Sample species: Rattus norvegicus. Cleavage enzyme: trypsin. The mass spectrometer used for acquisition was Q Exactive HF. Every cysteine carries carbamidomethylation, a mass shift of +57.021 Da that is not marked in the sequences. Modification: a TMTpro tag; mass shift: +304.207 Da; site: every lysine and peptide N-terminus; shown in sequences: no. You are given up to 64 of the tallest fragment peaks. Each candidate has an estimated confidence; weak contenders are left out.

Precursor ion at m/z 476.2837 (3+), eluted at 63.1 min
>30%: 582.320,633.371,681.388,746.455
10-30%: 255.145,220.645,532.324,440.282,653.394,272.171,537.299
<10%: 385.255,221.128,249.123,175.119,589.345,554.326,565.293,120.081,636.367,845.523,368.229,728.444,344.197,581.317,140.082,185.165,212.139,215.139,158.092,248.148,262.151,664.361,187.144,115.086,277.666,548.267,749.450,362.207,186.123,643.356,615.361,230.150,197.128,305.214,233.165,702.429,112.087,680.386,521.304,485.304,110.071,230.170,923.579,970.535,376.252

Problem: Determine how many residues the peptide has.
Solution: Number of residues: 9.

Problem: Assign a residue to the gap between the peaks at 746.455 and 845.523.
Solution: The distance between the peaks is 99.068, which fits the residue mass of valine (V), 99.068.

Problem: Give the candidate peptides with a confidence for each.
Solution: {"YNVITFLPR": "high, 99%"}

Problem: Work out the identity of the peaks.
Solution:
m/z 175.119: y1 +R
m/z 272.171: y2 +P
m/z 385.255: y3 +L
m/z 532.324: y4 +F
m/z 633.371: y5 +T
m/z 746.455: y6 +I
m/z 845.523: y7 +V
m/z 582.320: b2 +YN
m/z 681.388: b3 +V
m/z 158.092: y1-NH3
m/z 255.145: y2-NH3
m/z 368.229: y3-NH3
m/z 615.361: y5-H2O
m/z 728.444: y6-H2O
m/z 565.293: b2-NH3
m/z 664.361: b3-NH3
m/z 440.282: a1
m/z 554.326: a2
m/z 653.394: a3
m/z 187.144: int(IT-CO)
m/z 197.128: int(IT-H2O)
m/z 215.139: int(IT)
m/z 221.128: int(TF-CO)
m/z 249.123: int(TF)
m/z 344.197: int(ITF-H2O)
m/z 362.207: int(ITF)
m/z 112.087: immonium R-NH3
m/z 120.081: immonium F
m/z 305.214: cleaved tag

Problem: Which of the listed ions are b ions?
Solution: b2 and b3.